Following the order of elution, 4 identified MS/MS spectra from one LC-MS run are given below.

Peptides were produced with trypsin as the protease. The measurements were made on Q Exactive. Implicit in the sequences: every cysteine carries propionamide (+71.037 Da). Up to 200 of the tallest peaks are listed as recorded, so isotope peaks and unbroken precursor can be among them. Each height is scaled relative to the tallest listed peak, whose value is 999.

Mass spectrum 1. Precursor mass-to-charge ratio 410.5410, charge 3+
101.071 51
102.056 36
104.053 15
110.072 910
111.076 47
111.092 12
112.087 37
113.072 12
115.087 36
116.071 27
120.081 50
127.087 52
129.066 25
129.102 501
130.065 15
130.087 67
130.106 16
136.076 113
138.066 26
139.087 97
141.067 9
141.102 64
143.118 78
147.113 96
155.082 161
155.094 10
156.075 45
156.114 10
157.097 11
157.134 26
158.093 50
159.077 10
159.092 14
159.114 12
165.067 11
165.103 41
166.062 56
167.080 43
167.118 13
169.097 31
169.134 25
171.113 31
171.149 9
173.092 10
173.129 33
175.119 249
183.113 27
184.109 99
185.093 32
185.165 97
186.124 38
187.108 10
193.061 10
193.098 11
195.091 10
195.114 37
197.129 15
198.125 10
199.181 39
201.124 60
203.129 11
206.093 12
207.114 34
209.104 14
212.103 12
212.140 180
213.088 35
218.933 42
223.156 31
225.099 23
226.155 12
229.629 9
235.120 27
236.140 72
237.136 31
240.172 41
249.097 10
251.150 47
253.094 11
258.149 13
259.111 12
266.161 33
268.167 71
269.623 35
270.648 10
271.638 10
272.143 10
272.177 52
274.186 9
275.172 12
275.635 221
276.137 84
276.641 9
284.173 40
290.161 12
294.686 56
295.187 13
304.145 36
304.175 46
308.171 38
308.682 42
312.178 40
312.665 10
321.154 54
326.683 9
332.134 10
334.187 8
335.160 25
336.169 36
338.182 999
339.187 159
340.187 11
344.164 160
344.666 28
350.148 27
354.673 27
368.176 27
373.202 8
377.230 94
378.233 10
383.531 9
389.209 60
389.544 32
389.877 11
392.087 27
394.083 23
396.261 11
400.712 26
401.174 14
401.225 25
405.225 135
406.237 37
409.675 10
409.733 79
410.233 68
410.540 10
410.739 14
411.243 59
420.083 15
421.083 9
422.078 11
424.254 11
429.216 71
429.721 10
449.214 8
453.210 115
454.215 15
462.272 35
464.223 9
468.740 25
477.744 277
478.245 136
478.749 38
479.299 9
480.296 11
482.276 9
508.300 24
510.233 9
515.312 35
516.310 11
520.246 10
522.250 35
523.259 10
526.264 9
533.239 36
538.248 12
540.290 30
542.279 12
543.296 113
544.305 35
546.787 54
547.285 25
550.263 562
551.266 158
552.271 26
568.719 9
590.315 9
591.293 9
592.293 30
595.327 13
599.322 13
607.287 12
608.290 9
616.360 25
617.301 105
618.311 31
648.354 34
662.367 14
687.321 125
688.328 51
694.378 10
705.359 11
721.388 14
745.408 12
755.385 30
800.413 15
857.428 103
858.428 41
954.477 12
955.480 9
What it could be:
1) M[Oxidation]KPGIHPDYR (very strong, 99%)
Modifications: oxidation on M1 | Calculated mass: 1228.6023 Da | Precursor mass error: -0.9 ppm | Bonds covered: 8 of 9 | Measured neutral mass: 1228.601 Da
Fragment annotation: 104.05: immonium M, 110.07: immonium H, 111.08: immonium H isotope, 112.09: immonium R-NH3, 127.09: int PG-CO, 136.08: immonium Y, 143.12: int GI-CO, 155.08: int PG, 158.09: y1-NH3, 171.11: int GI, 175.12: y1, 185.09: int PD-CO, 212.14: b2-CH4SO, 213.09: int PD, 223.16: int IH-CO, 226.16: int KP, 235.12: int HP, 251.15: int IH, 259.11: b2-NH3, 268.17: int PGI, 275.64: y4 2+, 276.14: y4 2+ isotope, 276.64: y4 2+ 2nd isotope, 308.17: int GIH, 321.15: y2-NH3, 335.16: y5-H2O 2+, 338.18: y2, 339.19: y2 isotope, 340.19: y2 2nd isotope, 344.16: y5 2+, 344.67: y5 2+ isotope, 350.15: int HPD, 389.21: b7 2+, 396.26: int KPGI, 405.23: int PGIH, 410.54: precursor 3+, 429.22: y7 2+, 429.72: y7 2+ isotope, 453.21: y3, 454.22: y3 isotope, 468.74: y8-H2O 2+, 477.74: y8 2+, 478.25: y8 2+ isotope, 478.75: y8 2+ 2nd isotope, 479.30: b5-CH4SO, 533.24: y4-NH3, 543.30: b5, 544.31: b5 isotope, 550.26: y4, 551.27: y4 isotope, 552.27: y4 2nd isotope, 616.36: b6-CH4SO, 617.30: int PGIHPD, 687.32: y5, 688.33: y5 isotope, 800.41: y6, 857.43: y7, 858.43: y7 isotope, 954.48: y8, 955.48: y8 isotope

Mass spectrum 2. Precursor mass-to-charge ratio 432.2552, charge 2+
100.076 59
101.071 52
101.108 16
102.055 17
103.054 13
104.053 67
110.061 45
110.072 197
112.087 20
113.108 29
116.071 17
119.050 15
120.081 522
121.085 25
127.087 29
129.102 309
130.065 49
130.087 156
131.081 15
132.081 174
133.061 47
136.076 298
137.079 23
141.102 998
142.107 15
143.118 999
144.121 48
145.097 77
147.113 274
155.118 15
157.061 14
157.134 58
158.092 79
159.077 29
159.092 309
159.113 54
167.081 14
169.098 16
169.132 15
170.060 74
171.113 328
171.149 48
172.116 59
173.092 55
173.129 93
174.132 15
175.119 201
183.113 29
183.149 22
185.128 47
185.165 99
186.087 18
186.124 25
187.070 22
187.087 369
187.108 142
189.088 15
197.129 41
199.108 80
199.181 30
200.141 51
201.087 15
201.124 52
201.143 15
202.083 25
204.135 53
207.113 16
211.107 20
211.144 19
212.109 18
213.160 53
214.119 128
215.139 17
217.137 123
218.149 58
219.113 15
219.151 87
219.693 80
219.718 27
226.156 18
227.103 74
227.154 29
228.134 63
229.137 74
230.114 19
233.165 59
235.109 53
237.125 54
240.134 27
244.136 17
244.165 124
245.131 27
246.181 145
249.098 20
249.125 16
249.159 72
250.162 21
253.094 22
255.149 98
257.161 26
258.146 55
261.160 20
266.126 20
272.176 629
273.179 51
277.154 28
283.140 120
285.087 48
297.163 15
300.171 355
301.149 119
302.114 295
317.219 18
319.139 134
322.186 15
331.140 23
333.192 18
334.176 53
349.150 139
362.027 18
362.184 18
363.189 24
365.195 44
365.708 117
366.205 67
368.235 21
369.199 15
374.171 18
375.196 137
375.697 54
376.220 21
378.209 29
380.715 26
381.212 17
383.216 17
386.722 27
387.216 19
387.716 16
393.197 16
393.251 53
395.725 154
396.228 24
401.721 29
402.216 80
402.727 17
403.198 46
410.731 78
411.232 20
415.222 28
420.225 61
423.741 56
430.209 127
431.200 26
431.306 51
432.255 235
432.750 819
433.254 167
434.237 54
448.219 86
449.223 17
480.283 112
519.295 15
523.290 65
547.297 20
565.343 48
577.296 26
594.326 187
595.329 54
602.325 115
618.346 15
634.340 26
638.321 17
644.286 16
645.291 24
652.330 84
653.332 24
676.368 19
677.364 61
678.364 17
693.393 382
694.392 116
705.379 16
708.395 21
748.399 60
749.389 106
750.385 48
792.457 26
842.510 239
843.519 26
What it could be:
1) AVVNSFVK (very strong, 99%)
Modifications: none | Calculated mass: 862.4913 Da | Precursor mass error: +5.3 ppm | Bonds covered: 7 of 7 | Measured neutral mass: 862.496 Da
Fragment annotation: 101.11: immonium K, 120.08: immonium F, 121.09: immonium F isotope, 129.10: y1-H2O, 130.09: y1-NH3, 143.12: a2, 144.12: a2 isotope, 147.11: y1, 171.11: b2, 172.12: b2 isotope, 246.18: y2, 283.14: int VNS-H2O, 301.15: int VNS, 331.14: int NSF-H2O, 334.18: int SFV, 349.15: int NSF, 376.22: y3-NH3, 393.25: y3, 423.74: precursor-NH3 2+, 432.26: precursor 2+, 448.22: int VNSF, 449.22: int VNSF isotope, 480.28: y4, 577.30: y5-NH3, 594.33: y5, 595.33: y5 isotope, 676.37: y6-NH3, 693.39: y6, 694.39: y6 isotope, 792.46: y7

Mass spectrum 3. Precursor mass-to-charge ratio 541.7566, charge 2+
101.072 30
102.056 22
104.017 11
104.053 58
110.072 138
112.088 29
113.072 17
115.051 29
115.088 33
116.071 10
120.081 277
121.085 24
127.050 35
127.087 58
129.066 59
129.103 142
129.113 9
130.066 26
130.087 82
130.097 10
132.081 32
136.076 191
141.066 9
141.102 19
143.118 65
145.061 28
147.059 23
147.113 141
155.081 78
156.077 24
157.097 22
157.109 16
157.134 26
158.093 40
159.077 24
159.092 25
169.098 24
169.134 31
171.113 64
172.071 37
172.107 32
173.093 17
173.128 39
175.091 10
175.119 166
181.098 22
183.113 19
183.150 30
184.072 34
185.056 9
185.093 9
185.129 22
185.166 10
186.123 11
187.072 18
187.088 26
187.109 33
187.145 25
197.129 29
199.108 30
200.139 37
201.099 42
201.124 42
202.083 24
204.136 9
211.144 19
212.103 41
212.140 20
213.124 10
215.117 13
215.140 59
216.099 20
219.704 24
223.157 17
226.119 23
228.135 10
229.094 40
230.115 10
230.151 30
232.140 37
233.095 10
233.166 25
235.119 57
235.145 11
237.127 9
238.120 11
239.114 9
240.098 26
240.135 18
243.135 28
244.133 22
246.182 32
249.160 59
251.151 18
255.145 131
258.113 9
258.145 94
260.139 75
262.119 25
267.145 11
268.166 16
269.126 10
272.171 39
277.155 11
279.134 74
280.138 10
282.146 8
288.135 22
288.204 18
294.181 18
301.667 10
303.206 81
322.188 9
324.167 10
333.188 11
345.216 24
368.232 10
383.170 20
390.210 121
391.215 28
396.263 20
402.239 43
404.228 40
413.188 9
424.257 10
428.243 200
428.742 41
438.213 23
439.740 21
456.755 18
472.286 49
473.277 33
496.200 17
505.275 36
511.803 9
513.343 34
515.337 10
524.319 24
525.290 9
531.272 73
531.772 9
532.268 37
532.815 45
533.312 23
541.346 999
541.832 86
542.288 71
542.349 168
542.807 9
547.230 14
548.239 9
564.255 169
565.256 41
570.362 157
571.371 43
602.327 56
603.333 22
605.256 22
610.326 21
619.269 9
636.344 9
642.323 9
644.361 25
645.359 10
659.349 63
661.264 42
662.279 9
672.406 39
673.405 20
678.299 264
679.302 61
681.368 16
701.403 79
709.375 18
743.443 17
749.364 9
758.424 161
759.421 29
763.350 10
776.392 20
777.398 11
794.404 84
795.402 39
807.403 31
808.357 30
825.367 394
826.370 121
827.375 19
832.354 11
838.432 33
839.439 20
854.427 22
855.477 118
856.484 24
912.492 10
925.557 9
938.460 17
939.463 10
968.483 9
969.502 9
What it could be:
1) SGIFNCGTGR (very strong, 99%)
Modifications: only the fixed ones | Calculated mass: 1081.4975 Da | Precursor mass error: +1.1 ppm | Bonds covered: 8 of 9 | Measured neutral mass: 1081.499 Da
Fragment annotation: 112.09: immonium R-NH3, 120.08: immonium F, 121.09: immonium F isotope, 127.05: b2-H2O, 129.11: immonium R, 145.06: b2, 157.11: y1-H2O, 158.09: y1-NH3, 175.12: y1, 215.12: y2-NH3, 216.10: int GTG, 230.15: a3, 232.14: y2, 240.14: b3-H2O, 258.15: b3, 333.19: y3, 390.21: y4, 391.22: y4 isotope, 413.19: y7 2+, 547.23: y5-NH3, 548.24: y5-NH3 isotope, 564.26: y5, 565.26: y5 isotope, 678.30: y6, 679.30: y6 isotope, 825.37: y7, 826.37: y7 isotope, 827.38: y7 2nd isotope, 938.46: y8, 939.46: y8 isotope

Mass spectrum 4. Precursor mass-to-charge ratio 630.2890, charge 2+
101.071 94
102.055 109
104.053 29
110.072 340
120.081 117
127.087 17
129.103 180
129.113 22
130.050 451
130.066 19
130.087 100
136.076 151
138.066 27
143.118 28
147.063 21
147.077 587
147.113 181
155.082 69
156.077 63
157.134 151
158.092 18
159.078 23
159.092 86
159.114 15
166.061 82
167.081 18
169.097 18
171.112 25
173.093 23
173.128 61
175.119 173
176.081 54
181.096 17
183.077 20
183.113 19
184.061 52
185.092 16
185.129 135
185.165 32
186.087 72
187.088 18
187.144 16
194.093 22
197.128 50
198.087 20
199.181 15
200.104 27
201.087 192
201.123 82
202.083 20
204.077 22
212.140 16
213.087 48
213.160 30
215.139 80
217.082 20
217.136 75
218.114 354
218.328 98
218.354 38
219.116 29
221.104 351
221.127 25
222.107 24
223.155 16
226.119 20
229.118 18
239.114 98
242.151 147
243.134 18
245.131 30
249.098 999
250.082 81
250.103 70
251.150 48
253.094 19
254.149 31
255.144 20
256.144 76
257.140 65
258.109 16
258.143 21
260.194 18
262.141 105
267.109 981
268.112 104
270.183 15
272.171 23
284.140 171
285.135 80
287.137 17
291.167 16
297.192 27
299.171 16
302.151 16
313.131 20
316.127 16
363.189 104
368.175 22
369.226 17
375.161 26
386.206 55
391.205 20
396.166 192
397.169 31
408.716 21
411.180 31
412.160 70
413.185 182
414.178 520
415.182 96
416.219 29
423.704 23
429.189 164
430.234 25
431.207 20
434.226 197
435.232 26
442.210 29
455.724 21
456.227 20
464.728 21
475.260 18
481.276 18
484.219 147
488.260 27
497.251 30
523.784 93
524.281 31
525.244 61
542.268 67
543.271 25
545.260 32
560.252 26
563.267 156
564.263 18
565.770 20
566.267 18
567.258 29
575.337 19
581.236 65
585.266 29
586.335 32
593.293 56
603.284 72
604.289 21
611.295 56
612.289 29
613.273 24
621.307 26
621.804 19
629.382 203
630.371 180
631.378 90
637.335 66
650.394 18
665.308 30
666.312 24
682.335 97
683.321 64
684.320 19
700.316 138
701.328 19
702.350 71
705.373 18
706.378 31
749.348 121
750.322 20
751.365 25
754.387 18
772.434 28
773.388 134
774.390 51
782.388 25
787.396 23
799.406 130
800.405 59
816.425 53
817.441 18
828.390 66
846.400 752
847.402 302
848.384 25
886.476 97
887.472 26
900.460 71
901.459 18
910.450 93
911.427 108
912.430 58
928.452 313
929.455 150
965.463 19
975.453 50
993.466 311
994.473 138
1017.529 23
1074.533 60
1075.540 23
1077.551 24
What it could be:
1) EHFPWEATDK (very strong, 99%)
Modifications: none | Calculated mass: 1258.5619 Da | Precursor mass error: +1.3 ppm | Bonds covered: 9 of 9 | Measured neutral mass: 1258.563 Da
Fragment annotation: 102.06: a1, 110.07: immonium H, 120.08: immonium F, 129.10: y1-H2O, 130.09: y1-NH3, 147.11: y1, 155.08: int AT-H2O, 159.09: immonium W, 173.09: int AT, 183.08: int EA-H2O, 201.09: int EA, 217.08: int TD, 217.14: int FP-CO, 239.11: a2, 245.13: int FP, 249.10: b2-H2O, 250.10: b2-H2O isotope, 256.14: int PW-CO, 257.14: int HF-CO, 258.14: int HF-CO isotope, 262.14: y2, 267.11: b2, 268.11: b2 isotope, 284.14: int PW, 285.14: int HF, 363.19: y3, 396.17: b3-H2O, 397.17: b3-H2O isotope, 413.19: int PWE, 414.18: b3, 415.18: b3 isotope, 416.22: y4-H2O, 423.70: y7 2+, 431.21: int FPW, 434.23: y4, 435.23: y4 isotope, 484.22: int PWEA, 545.26: y5-H2O, 560.25: int FPWE, 563.27: y5, 565.77: y9 2+, 566.27: y9 2+ isotope, 585.27: int PWEAT, 749.35: y6, 828.39: y7-H2O, 846.40: y7, 847.40: y7 isotope, 975.45: y8-H2O, 993.47: y8, 994.47: y8 isotope